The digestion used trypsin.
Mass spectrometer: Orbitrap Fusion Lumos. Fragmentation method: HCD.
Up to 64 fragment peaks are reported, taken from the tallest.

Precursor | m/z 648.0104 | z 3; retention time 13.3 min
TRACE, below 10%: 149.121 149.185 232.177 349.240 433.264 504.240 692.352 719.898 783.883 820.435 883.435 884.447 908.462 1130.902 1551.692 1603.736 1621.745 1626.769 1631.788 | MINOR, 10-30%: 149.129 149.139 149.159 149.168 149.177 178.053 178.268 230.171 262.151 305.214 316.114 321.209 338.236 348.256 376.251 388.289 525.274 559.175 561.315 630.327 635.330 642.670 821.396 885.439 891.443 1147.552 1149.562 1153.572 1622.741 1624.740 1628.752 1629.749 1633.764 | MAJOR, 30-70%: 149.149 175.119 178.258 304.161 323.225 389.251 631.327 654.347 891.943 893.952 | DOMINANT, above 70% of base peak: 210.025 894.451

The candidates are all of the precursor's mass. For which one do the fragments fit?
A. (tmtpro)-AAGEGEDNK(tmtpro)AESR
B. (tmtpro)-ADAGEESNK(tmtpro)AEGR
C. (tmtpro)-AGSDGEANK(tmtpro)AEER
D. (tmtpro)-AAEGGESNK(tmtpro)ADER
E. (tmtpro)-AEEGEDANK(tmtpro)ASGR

Answer C: (tmtpro)-AGSDGEANK(tmtpro)AEER.

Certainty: high, 99%
Labelled peaks: y1 (175.119), y9++ (654.347), y2 (304.161), intact tag (305.214), b4 (635.330), b1 (376.251), a1 (348.256), y7++ (561.315), b6 (821.396), y12++ (783.883), b9++ (719.898), b12++ (884.447), b5 (692.352), y4 (504.240)